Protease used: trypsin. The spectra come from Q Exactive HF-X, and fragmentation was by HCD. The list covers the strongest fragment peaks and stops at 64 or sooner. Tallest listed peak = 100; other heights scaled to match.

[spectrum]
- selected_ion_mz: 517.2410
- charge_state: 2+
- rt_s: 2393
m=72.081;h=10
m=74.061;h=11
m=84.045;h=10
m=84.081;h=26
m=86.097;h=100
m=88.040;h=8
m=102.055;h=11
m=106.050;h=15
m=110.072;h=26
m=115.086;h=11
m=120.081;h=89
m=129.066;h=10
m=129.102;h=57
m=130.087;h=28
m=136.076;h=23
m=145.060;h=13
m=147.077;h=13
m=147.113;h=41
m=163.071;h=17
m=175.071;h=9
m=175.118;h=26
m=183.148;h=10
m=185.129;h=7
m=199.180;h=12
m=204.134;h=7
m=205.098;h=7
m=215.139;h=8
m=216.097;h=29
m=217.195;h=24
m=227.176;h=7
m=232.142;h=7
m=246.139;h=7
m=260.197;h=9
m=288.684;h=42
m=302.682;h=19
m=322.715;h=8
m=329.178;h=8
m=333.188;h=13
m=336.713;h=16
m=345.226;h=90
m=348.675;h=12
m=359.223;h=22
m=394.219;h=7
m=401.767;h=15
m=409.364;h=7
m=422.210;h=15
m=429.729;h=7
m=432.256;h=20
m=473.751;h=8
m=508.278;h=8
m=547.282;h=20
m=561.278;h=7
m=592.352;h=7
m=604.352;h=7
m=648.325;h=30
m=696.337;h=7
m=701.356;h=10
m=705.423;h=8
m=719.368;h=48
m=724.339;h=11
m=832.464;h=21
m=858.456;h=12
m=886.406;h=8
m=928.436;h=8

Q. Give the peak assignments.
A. 106.050 y1 +S; 163.071 y2 +G; 886.406 y7; 561.278 b4; 724.339 b5 +Y; 928.436 b7 +FG; 88.040 y1-H2O; 145.060 y2-H2O; 84.045 Imm-E-H2O; 102.055 Imm-E; 120.081 Imm-F; 136.076 Imm-Y

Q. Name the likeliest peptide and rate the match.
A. FQREYFGS
Probability: 98%
Apparently also in the isolation window: HGKAPILIATDVASR, 3+, precursor 516.97. Ions: 175.118 y1; 333.188 y3; 394.219 b4; 432.256 y4; 547.282 y5; 719.368 y7